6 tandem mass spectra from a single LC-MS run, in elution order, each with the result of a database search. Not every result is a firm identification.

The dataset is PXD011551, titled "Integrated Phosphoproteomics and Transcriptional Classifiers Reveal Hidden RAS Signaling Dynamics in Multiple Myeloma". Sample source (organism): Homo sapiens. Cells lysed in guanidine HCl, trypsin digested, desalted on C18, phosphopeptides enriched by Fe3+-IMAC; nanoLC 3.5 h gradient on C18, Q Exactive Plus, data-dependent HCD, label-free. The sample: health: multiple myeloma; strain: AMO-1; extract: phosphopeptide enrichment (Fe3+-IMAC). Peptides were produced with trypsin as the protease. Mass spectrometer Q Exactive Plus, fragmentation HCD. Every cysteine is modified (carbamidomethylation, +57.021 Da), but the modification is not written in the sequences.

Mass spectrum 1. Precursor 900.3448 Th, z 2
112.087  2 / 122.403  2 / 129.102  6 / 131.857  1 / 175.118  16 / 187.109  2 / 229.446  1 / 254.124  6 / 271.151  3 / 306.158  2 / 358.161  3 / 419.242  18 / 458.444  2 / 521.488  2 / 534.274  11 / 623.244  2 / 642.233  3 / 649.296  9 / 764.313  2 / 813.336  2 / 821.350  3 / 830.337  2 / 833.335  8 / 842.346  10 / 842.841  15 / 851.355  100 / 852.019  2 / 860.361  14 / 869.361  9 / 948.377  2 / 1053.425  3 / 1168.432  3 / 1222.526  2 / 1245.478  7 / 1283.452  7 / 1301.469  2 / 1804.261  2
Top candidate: NRVSCHDS(+79.97)DDDIMR
ID confidence: high
Organism: Homo sapiens
Fragment assignments: 175.118 [y1] | 306.158 [y2] | 419.242 [y3] | 534.274 [y4] | 649.296 [y5] | 271.151 [b2] | 869.361 [b7] | 833.335 [y7-H3PO4] | 948.377 [y8-H3PO4] | 254.124 [b2-NH3] | 1053.425 [b9-H3PO4] | 1168.432 [b10-H3PO4] | 642.233 [b11-H3PO4²⁺] | 851.355 [prec-H3PO4²⁺] | 187.109 [VS internal] | 112.087 [R-NH3 immonium]

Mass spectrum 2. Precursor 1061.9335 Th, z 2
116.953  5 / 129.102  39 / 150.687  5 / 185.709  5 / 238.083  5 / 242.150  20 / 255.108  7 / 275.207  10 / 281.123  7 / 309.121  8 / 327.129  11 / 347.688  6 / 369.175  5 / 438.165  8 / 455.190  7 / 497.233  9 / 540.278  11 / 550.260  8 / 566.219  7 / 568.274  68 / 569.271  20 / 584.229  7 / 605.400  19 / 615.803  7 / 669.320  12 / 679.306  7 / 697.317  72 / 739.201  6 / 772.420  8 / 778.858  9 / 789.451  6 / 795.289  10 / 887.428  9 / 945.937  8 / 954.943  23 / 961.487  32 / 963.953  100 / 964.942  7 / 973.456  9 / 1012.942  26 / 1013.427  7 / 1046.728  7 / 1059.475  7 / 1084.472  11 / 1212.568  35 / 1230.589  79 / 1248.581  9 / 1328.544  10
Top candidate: AGLES(+79.97)GAEPGDGDS(+79.97)DTTKKK
ID confidence: high
Organism: Homo sapiens
Fragment assignments: 275.207 [y2] | 605.400 [y5] | 887.428 [y7] | 1059.475 [y9] | 242.150 [b3] | 795.289 [b8] | 129.102 [y1-H2O] | 789.451 [y7-H3PO4] | 961.487 [y9-H3PO4] | 1230.589 [y12-H3PO4] | 615.803 [y12-H3PO4²⁺] | 497.233 [b6-H3PO4] | 568.274 [b7-H3PO4] | 697.317 [b8-H3PO4] | 1012.942 [prec-H3PO4²⁺] | 327.129 [PGDG internal]

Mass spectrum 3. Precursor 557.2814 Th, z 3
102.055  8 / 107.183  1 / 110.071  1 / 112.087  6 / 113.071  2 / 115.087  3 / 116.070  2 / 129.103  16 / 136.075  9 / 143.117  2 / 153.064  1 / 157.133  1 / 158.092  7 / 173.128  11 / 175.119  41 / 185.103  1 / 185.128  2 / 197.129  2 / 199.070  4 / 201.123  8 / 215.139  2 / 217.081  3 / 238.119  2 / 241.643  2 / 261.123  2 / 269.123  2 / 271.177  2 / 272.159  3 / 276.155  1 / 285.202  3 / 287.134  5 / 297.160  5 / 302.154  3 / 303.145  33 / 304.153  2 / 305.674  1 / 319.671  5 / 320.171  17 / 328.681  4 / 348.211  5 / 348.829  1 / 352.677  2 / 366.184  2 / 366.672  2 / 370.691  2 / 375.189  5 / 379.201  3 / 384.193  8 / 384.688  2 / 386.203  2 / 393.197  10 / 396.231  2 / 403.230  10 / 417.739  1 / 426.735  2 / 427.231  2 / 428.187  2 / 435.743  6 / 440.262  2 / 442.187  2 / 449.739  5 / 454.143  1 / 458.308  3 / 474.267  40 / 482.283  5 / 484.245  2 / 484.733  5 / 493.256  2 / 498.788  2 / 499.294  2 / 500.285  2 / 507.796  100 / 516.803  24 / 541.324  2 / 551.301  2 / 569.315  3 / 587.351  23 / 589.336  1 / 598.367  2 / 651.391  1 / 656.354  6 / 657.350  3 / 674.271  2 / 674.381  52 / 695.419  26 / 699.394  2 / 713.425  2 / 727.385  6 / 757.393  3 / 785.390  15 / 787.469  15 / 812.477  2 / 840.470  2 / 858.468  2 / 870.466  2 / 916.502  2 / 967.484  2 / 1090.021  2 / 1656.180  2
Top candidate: RKQS(+79.97)SSEISLAVER
ID confidence: low
Other possibilities: RKQSS(+79.97)SEISLAVER (very low); RKQSSS(+79.97)EISLAVER (very low)
The doubt is over which residue is modified.
Organism: Homo sapiens
Fragment assignments (top candidate): 175.119 [y1] | 403.230 [y3] | 474.267 [y4] | 587.351 [y5] | 674.381 [y6] | 787.469 [y7] | 916.502 [y8] | 285.202 [b2] | 442.187 [b7²⁺] | 158.092 [y1-NH3] | 287.134 [y2-NH3] | 386.203 [y3-NH3] | 657.350 [y6-NH3] | 396.231 [b3-NH3] | 482.283 [b4-H3PO4] | 241.643 [b4-H3PO4²⁺] | 569.315 [b5-H3PO4] | 656.354 [b6-H3PO4] | 328.681 [b6-H3PO4²⁺] | 785.390 [b7-H3PO4] | 393.197 [b7-H3PO4²⁺] | 449.739 [b8-H3PO4²⁺] | 493.256 [b9-H3PO4²⁺] | 272.159 [SLA internal] | 102.055 [E immonium] | 112.087 [R-NH3 immonium]

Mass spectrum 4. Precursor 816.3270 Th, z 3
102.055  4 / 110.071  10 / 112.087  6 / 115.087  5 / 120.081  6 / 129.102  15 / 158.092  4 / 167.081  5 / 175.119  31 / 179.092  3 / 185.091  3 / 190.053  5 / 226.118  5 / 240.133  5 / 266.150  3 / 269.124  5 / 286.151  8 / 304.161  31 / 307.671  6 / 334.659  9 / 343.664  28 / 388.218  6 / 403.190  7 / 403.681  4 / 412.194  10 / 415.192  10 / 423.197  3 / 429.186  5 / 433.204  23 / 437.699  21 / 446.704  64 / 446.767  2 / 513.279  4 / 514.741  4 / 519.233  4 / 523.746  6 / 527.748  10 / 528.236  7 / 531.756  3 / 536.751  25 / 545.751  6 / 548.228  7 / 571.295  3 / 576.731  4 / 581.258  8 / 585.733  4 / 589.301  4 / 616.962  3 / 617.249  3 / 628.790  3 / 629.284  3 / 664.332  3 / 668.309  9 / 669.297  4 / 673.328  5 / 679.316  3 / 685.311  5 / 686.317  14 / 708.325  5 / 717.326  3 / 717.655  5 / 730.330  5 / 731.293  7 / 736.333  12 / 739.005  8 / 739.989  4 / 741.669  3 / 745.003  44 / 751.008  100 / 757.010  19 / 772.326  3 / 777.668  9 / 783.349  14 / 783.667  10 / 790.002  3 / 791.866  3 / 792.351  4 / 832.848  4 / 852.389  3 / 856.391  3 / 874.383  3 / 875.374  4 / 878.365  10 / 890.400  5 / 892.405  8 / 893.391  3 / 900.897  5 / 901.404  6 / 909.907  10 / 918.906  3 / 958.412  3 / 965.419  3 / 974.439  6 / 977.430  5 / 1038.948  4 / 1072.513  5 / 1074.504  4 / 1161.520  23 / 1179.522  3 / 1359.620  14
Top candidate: ERERDHS(+79.97)PTPSVFNS(+79.97)DEER
ID confidence: very high
Organism: Homo sapiens
Fragment assignments: 175.119 [y1] | 304.161 [y2] | 433.204 [y3] | 548.228 [y4] | 286.151 [b2] | 415.192 [b3] | 571.295 [b4] | 686.317 [b5] | 343.664 [b5²⁺] | 412.194 [b6²⁺] | 158.092 [y1-NH3] | 617.249 [y5-H3PO4] | 731.293 [y6-H3PO4] | 878.365 [y7-H3PO4] | 977.430 [y8-H3PO4] | 1161.520 [y10-H3PO4] | 581.258 [y10-H3PO4²⁺] | 1359.620 [y12-H3PO4] | 269.124 [b2-NH3] | 668.309 [b5-H2O] | 669.297 [b5-NH3] | 334.659 [b5-H2O²⁺] | 403.190 [b6-H2O²⁺] | 403.681 [b6-NH3²⁺] | 892.405 [b7-H3PO4] | 446.704 [b7-H3PO4²⁺] | 545.751 [b9-H3PO4²⁺] | 585.733 [b9-H2O²⁺] | 102.055 [a1] | 783.667 [prec-H3PO4³⁺] | 167.081 [PS-H2O internal] | 185.091 [PS internal] | 110.071 [H immonium] | 112.087 [R-NH3 immonium] | 120.081 [F immonium]

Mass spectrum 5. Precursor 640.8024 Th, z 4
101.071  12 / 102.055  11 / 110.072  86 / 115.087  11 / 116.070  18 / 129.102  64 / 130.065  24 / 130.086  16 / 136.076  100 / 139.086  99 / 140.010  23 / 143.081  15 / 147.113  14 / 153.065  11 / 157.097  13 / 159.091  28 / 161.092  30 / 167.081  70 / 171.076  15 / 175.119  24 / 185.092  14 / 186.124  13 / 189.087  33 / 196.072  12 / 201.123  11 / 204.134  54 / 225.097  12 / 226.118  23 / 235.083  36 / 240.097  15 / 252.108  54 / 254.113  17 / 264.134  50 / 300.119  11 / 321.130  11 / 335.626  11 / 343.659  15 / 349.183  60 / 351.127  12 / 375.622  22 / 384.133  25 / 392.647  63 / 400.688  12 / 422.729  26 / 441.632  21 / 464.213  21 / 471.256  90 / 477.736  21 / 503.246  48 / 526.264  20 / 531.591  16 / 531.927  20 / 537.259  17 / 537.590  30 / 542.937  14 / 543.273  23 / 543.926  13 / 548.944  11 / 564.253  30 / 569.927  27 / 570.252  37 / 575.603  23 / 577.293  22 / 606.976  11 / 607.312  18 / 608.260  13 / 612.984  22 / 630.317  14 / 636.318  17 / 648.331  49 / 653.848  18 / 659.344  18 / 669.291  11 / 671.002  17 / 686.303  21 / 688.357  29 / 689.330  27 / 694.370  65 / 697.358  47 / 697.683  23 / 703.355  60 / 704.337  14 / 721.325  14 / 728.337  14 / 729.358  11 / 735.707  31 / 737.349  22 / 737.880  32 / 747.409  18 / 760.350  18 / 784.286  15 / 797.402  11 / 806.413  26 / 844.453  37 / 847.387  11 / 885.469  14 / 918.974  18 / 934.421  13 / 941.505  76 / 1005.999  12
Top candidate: TSS(+79.97)PPSSPQHSPALRDFGKPSDGK
ID confidence: moderate
Other possibilities: TSSPPSS(+79.97)PQHSPALRDFGKPSDGK (very low); TS(+79.97)SPPSSPQHSPALRDFGKPSDGK (very low)
The doubt is over which residue is modified.
Organism: Homo sapiens
Fragment assignments (top candidate): 147.113 [y1] | 204.134 [y2] | 503.246 [y5] | 688.357 [y7] | 694.370 [y13²⁺] | 737.880 [y14²⁺] | 806.413 [y15²⁺] | 918.974 [y17²⁺] | 612.984 [y17³⁺] | 1005.999 [y19²⁺] | 671.002 [y19³⁺] | 703.355 [y20³⁺] | 735.707 [y21³⁺] | 189.087 [b2] | 129.102 [y1-H2O] | 130.086 [y1-NH3] | 186.124 [y2-H2O] | 797.402 [y15-H2O²⁺] | 171.076 [b2-H2O] | 161.092 [a2] | 300.119 [PSD internal] | 101.071 [Q immonium] | 110.072 [H immonium]

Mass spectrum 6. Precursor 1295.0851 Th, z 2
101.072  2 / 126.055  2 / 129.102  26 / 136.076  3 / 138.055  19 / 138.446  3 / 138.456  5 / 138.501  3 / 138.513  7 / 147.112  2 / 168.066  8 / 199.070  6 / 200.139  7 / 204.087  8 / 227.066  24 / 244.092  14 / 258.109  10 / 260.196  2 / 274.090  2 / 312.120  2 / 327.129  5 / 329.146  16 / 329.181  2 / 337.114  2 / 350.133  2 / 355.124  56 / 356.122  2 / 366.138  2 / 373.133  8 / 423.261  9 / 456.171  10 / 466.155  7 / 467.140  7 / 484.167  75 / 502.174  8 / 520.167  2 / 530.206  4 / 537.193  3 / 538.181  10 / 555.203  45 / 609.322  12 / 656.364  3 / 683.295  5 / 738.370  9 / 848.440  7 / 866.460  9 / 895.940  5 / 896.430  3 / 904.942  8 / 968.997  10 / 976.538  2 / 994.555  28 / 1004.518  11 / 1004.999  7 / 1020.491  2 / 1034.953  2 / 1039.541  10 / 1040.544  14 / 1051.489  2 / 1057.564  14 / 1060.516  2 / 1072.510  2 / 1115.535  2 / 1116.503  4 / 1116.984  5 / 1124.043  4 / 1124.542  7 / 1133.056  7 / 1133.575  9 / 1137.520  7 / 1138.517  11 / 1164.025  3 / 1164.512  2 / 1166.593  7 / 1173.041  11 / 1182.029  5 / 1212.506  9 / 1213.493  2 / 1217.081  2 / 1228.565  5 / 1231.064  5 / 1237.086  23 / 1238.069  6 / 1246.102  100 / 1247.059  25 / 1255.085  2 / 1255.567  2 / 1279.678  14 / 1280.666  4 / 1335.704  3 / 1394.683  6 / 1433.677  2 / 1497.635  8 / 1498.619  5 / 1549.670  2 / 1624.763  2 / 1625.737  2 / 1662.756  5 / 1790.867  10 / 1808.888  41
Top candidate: (+42.01)-S(+79.97)DQEAKPSTEDLGDKKEGEYIK
ID confidence: very high
Organism: Homo sapiens
Fragment assignments: 147.112 [y1] | 260.196 [y2] | 423.261 [y3] | 609.322 [y5] | 738.370 [y6] | 866.460 [y7] | 994.555 [y8] | 1166.593 [y10] | 1279.678 [y11] | 1808.888 [y16] | 904.942 [y16²⁺] | 968.997 [y17²⁺] | 1004.518 [y18²⁺] | 1133.056 [y20²⁺] | 129.102 [y1-H2O] | 848.440 [y7-H2O] | 976.538 [y8-H2O] | 1790.867 [y16-H2O] | 895.940 [y16-H2O²⁺] | 896.430 [y16-NH3²⁺] | 1060.516 [y19-NH3²⁺] | 1124.043 [y20-H2O²⁺] | 1124.542 [y20-NH3²⁺] | 227.066 [b2-H3PO4] | 355.124 [b3-H3PO4] | 484.167 [b4-H3PO4] | 555.203 [b5-H3PO4] | 683.295 [b6-H3PO4] | 1212.506 [b11-H3PO4] | 1497.635 [b14-H3PO4] | 1625.737 [b15-H3PO4] | 1034.953 [b19-H3PO4²⁺] | 1116.503 [b20-H3PO4²⁺] | 1173.041 [b21-H3PO4²⁺] | 1246.102 [prec-H3PO4²⁺] | 200.139 [AK internal] | 244.092 [DQ internal] | 258.109 [QE internal] | 329.146 [QEA internal] | 329.181 [EAK internal] | 350.133 [GEY internal] | 373.133 [DQE internal] | 530.206 [PSTED internal] | 101.072 [Q immonium] | 136.076 [Y immonium]